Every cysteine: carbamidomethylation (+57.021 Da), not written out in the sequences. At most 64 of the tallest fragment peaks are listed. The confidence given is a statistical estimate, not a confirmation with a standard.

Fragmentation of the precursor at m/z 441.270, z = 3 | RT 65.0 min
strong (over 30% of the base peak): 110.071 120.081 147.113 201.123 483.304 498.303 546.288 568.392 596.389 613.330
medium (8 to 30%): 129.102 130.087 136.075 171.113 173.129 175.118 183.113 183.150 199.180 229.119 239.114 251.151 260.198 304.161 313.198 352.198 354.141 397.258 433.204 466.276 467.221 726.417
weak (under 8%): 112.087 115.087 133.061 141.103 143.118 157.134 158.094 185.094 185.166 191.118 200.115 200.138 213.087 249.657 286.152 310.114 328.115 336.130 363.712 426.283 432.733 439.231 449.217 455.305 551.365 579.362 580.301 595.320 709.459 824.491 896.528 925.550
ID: (carb)-RILGLLDTHLK
P(correct): 0.90
Mods: carbamylation on the N-terminus; Elemental formula: C59H104N18O16; Theoretical neutral mass: 1320.7878 Da; Explained intensity: 67%; Cleavages seen: 10 of 10; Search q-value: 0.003; Taxon: Mus musculus; Measured neutral mass: 1320.788 Da
Assignments: y1 at 147.113, y2 at 260.198, y3 at 397.258, y4 at 498.303, y4^2 at 249.657, y5 at 613.330, y6 at 726.417, y6^2 at 363.712, y8 at 896.528, b1 at 200.115, b2 at 313.198, b3 at 426.283, b4 at 483.304, b5 at 596.389, b7 at 824.491, b8 at 925.550, y1-H2O at 129.102, y1-NH3 at 130.087, y5-H2O at 595.320, b4-NH3 at 466.276, b5-NH3 at 579.362, a5 at 568.392, int(LG-CO) at 143.118, int(LG) at 171.113, int(LD-CO) at 201.123, int(LD) at 229.119, int(TH) at 239.114, int(HL) at 251.151, int(DTH-H2O) at 336.130, int(THL) at 352.198, int(DTH) at 354.141, imm. H at 110.071, imm. R-NH3 at 112.087

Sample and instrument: Species in the dataset: Homo sapiens and Mus musculus. Sample details: strain: C57BL/6; material: cerebellum; genotype: Sacs knockout; extract: whole tissue lysate (8 M urea); method: Orbitrap Exploris 480. Proteolytic enzyme: trypsin. Fragmented by HCD.